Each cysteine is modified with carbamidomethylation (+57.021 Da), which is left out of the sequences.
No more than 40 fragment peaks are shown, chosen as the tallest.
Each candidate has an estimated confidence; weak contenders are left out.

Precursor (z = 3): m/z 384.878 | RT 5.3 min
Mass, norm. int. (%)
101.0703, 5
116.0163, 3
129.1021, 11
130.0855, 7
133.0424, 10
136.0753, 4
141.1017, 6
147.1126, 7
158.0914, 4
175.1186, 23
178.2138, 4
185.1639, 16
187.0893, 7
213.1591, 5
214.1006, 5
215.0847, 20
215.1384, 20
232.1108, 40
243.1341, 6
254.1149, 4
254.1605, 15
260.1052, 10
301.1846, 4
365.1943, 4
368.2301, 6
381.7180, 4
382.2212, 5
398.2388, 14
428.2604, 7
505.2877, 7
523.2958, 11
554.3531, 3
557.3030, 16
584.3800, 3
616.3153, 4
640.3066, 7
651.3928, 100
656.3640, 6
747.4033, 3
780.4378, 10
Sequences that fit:
#1 CVLEPRPPGK | 99%
Calculated mass: 1151.6121 Da | Explained intensity: 64% | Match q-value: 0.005 | Observed mass: 1151.612 Da | Order not shown by the fragments: C1-V2, P5-R6, P8-G9
Explained peaks:
- y1-18, 129.1021
- y1-17, 130.0855
- a1, 133.0424
- y1, 147.1126
- internal VL-28, 185.1639
- internal VL, 213.1591
- internal LE-28, 215.1384
- a2, 232.1108
- internal LE, 243.1341
- internal PR, 254.1605
- b2, 260.1052
- y3, 301.1846
- y7-18^2, 381.7180
- y4, 398.2388
- internal PRPPG, 505.2877
- y6, 651.3928
- y7, 780.4378

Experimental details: Cell lysate digested and fractionated offline (about 48 fractions); fractions analysed by LC-MS/MS on an Orbitrap Fusion Lumos, processed with MaxQuant. Digestion: trypsin. For these measurements the instrument was Orbitrap Fusion Lumos.